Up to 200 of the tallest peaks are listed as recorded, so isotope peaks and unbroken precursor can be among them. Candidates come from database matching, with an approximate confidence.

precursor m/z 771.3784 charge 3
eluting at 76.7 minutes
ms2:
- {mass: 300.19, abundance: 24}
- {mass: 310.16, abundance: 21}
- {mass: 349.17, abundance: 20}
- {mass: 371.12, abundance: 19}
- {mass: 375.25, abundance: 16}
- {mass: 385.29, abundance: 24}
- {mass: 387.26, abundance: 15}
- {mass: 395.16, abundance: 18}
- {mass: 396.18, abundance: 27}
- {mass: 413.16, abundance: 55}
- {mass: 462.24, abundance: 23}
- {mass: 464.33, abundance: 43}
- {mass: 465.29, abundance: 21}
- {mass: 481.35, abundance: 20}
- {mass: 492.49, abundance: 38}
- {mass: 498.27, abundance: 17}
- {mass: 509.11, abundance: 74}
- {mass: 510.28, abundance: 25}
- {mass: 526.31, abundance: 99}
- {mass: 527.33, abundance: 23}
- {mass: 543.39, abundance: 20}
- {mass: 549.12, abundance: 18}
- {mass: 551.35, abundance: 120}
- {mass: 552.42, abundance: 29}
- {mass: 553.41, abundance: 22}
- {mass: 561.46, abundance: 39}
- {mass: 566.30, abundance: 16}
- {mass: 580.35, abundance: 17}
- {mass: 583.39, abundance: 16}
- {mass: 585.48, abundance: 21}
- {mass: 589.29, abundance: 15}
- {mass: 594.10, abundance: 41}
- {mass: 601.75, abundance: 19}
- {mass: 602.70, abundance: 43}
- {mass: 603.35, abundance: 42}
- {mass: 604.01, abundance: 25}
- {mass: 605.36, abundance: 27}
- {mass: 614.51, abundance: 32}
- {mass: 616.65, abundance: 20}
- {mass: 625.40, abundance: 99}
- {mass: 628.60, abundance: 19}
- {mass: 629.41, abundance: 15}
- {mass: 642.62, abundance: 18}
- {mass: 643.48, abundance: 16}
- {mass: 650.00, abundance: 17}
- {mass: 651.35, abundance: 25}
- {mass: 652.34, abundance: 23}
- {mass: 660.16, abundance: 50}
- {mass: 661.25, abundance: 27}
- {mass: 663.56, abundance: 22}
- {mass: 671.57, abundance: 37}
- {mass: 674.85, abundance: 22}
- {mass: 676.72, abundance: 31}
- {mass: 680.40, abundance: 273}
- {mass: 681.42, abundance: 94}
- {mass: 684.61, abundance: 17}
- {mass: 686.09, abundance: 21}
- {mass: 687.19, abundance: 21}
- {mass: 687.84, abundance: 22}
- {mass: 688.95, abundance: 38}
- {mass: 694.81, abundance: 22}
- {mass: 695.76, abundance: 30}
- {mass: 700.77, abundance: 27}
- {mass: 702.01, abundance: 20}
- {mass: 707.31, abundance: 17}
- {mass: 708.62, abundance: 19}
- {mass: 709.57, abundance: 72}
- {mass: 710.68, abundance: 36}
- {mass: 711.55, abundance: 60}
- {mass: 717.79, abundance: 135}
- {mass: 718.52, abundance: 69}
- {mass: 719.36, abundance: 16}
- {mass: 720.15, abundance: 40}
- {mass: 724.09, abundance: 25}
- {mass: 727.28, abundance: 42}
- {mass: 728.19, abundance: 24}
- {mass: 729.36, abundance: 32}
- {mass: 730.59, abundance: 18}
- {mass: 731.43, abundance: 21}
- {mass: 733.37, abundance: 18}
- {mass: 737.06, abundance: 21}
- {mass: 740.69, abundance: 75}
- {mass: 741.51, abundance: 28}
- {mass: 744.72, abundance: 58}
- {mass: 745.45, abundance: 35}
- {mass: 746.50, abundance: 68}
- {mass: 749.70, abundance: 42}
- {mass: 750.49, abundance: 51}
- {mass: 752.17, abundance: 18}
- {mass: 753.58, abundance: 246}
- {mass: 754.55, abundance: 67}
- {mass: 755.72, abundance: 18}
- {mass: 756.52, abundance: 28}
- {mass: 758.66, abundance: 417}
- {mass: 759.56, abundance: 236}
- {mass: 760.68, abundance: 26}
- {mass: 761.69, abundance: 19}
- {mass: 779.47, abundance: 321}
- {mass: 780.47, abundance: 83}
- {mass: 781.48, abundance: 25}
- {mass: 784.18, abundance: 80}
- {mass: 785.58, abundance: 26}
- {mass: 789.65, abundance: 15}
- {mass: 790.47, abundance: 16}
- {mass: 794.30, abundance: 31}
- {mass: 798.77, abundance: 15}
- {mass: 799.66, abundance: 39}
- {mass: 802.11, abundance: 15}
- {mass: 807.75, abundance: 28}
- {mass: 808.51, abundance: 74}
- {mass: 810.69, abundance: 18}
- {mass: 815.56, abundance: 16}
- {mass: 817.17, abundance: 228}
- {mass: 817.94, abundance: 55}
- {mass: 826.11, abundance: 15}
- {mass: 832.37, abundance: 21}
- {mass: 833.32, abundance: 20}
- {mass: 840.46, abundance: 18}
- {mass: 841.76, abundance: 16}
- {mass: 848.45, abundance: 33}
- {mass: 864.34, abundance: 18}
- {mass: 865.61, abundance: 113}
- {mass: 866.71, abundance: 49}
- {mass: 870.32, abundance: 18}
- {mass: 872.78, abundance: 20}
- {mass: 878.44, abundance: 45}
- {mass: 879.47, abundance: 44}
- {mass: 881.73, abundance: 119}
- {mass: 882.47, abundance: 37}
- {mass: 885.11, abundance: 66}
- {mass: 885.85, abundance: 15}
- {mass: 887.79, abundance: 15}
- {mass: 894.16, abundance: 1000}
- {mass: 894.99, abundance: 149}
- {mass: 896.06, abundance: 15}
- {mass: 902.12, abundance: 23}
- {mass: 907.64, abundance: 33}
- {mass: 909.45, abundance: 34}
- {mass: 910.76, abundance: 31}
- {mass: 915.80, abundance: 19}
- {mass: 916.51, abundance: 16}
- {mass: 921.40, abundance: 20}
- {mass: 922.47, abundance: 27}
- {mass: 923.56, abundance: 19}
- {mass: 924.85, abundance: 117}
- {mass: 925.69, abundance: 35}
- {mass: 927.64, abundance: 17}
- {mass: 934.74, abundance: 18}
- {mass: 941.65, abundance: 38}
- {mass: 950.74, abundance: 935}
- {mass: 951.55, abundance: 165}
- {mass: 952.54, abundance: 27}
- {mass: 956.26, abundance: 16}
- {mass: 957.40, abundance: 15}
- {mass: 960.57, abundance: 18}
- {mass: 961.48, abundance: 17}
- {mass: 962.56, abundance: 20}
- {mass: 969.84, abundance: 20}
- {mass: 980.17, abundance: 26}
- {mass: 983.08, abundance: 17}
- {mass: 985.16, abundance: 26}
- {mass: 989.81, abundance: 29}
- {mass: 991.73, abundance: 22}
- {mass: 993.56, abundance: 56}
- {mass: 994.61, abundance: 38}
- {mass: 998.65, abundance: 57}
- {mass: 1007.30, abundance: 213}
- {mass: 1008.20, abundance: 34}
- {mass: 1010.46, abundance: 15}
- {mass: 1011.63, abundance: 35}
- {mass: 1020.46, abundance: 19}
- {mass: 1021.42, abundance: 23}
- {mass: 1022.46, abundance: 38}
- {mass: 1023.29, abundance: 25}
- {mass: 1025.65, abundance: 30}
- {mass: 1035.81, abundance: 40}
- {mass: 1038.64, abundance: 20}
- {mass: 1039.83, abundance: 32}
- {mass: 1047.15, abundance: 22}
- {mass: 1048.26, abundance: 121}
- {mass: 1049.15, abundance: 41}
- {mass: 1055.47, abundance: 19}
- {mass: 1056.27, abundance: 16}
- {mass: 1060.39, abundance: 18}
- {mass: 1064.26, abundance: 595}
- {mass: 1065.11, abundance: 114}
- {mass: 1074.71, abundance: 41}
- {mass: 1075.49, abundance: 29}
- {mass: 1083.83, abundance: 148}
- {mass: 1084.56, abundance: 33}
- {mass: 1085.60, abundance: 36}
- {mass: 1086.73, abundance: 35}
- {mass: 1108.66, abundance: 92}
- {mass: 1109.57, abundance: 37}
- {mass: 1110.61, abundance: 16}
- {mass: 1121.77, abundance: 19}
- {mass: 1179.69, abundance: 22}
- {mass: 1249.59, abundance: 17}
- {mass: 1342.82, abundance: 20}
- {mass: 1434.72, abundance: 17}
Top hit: GQNLLGYSHYADDVVESFVAK
How sure: very strong
Theoretical neutral mass: 2311.1121 Da | Error: +0.6 ppm | Matched intensity: 51% | Backbone bonds with an ion: 16 of 20 | From protein: Oxaloacetate decarboxylase, alpha subunit (SAMN02745229_02299, A0A1M5ZJA4) | Protein positions: 89-109 | Order taken from the database: G1-Q2, S8-Y10, F18-V19
Labelled peaks: y16(2+) (894.16) | y17(2+) (950.74) | y19(2+) (1064.26) | b14-18(2+) (758.66) | y7 (779.47) | y6 (680.40) | b15(2+) (817.17) | y18(2+) (1007.30) | b20(2+) (1083.83) | b13(2+) (717.79) | b19(2+) (1048.26) | y5 (551.35) | b16(2+) (881.73) | b17(2+) (924.85) | y15(2+) (865.61) | b5 (526.31) | y6 M+1 (681.42) | y10 (1108.66) | y7 M+1 (780.47) | y14(2+) (784.18) | b7 (746.50) | y9 (993.56) | b4 (413.16) | y8 (878.44) | y4 (464.33) | y9 M+1 (994.61) | y10 M+1 (1109.57) | y5 M+1 (552.42) | b5 M+1 (527.33) | y11 (1179.69)

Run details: Sample details: medium: YCFA medium. enzyme=trypsin. Fragmentation was carried out by CID. Fragment tolerance: 0.5 m/z.